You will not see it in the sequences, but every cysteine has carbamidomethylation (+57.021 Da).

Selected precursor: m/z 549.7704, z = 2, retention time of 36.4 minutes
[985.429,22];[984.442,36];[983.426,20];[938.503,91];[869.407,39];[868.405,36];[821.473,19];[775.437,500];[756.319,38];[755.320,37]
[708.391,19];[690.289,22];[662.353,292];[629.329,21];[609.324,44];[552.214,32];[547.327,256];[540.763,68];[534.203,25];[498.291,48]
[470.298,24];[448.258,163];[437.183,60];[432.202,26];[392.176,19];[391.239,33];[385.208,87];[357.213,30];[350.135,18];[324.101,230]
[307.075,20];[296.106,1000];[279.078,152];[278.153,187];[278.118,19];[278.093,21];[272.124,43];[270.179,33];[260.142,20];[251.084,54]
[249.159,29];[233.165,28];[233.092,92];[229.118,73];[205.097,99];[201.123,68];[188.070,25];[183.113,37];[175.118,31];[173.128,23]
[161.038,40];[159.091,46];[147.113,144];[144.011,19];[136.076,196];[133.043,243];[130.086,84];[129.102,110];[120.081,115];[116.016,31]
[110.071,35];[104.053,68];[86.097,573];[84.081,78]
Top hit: CYLDVGLMK (confident, 99%)
Modifications: only the fixed ones
Chemical formula: C48H79N11O14S2
Mass error: +1.2 ppm
Intensity explained: 77%
Bonds covered: 8 of 8
Neutral mass: 1097.526 Da
Explained peaks:
[985.429,22] "?";[984.442,36] "?";[983.426,20] "?";[938.503,91] "y8";[869.407,39] "?";[868.405,36] "?";[821.473,19] "?";[775.437,500] "y7";[756.319,38] "?";[755.320,37] "?"
[708.391,19] "?";[690.289,22] "b6-H2O";[662.353,292] "y6";[629.329,21] "?";[609.324,44] "?";[552.214,32] "b4";[547.327,256] "y5";[540.763,68] "precursor-H2O++";[534.203,25] "b4-H2O";[498.291,48] "?"
[470.298,24] "?";[448.258,163] "y4";[437.183,60] "b3";[432.202,26] "?";[392.176,19] "?";[391.239,33] "y3";[385.208,87] "internal-LDVG";[357.213,30] "?";[350.135,18] "?";[324.101,230] "b2"
[307.075,20] "?";[296.106,1000] "a2";[279.078,152] "?";[278.153,187] "y2";[278.118,19] "?";[278.093,21] "?";[272.124,43] "internal-DVG";[270.179,33] "internal-VGL";[260.142,20] "y2-H2O";[251.084,54] "?"
[249.159,29] "?";[233.165,28] "?";[233.092,92] "?";[229.118,73] "internal-LD";[205.097,99] "?";[201.123,68] "internal-LD-CO";[188.070,25] "?";[183.113,37] "?";[175.118,31] "?";[173.128,23] "?"
[161.038,40] "?";[159.091,46] "?";[147.113,144] "y1";[144.011,19] "?";[136.076,196] "immonium Y";[133.043,243] "a1";[130.086,84] "y1-NH3";[129.102,110] "y1-H2O";[120.081,115] "?";[116.016,31] "?"
[110.071,35] "?";[104.053,68] "immonium M";[86.097,573] "immonium L/I";[84.081,78] "immonium K-NH3"

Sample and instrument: Sample conditions: material: salivary glands (mature females); extract: soluble protein, trypsin digest. Protein digestion was performed with trypsin. Data acquired on Q Exactive Plus.